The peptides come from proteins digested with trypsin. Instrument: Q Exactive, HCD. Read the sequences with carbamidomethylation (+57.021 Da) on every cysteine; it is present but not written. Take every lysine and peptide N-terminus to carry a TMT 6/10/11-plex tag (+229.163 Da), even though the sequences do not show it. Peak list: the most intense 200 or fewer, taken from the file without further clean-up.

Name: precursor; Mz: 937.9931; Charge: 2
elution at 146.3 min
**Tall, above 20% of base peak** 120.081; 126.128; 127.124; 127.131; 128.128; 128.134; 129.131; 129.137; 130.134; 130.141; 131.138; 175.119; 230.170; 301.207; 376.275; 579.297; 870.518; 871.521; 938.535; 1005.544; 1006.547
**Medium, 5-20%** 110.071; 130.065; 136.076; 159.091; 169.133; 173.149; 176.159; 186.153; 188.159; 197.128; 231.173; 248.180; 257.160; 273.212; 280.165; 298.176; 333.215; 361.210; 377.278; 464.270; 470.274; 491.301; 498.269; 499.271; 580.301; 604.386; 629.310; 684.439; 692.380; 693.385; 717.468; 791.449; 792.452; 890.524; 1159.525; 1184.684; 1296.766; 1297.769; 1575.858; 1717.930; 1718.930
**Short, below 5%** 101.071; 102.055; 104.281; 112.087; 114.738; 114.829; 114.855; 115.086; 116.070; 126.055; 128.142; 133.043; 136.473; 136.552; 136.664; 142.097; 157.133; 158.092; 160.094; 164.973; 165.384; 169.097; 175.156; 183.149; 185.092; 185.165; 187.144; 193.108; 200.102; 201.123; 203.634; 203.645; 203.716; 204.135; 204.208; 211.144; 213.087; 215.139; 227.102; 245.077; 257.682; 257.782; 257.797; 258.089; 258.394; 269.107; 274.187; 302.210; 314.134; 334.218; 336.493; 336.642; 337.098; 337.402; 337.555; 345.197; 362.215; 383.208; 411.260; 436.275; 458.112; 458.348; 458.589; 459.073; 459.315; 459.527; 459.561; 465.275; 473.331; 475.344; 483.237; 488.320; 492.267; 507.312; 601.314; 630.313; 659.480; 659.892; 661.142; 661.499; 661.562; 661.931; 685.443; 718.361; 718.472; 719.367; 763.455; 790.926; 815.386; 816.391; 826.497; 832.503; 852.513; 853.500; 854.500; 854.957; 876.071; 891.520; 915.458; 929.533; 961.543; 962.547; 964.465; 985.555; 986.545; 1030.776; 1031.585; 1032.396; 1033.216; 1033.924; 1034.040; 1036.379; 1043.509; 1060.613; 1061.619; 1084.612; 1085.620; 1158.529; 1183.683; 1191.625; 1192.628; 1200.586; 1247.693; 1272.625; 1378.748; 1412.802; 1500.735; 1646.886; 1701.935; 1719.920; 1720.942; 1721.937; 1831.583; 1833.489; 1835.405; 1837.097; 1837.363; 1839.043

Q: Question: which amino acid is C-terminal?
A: Lysine [K].

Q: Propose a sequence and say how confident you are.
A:
1) MHMWVEDLLDK - fairly confident, 90%

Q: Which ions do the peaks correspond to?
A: 102.055 is E immonium, 110.071 is H immonium, 126.128 is reporter ion, 127.124 is reporter ion, 127.131 is reporter ion, 128.128 is reporter ion, 128.134 is reporter ion, 128.142 is reporter ion, 129.131 is reporter ion, 129.137 is reporter ion, 130.134 is reporter ion, 130.141 is reporter ion, 131.138 is reporter ion, 159.091 is W immonium, 160.094 is W immonium M+1, 230.170 is cleaved tag, 231.173 is cleaved tag M+1, 333.215 is a1, 334.218 is a1 M+1, 361.210 is b1, 362.215 is b1 M+1, 376.275 is y1, 377.278 is y1 M+1, 470.274 is a2, 491.301 is y2, 498.269 is b2, 499.271 is b2 M+1, 601.314 is a3, 604.386 is y3, 629.310 is b3, 630.313 is b3 M+1, 717.468 is y4, 718.472 is y4 M+1, 815.386 is b4, 816.391 is b4 M+1, 832.503 is y5, 961.543 is y6, 962.547 is y6 M+1, 1043.509 is b6, 1060.613 is y7, 1061.619 is y7 M+1, 1158.529 is b7
Likely co-fragmented peptide: AYDLVVDWPVTLVR, charge 2, m/z 938.03; its peaks: 175.119 is y1, 274.187 is y2, 464.270 is b2, 488.320 is y4, 579.297 is b3, 684.439 is y6, 692.380 is b4, 791.449 is b5, 870.518 is y7, 890.524 is b6, 1005.544 is b7, 1084.612 is y9, 1183.683 is y10, 1191.625 is b8, 1296.766 is y11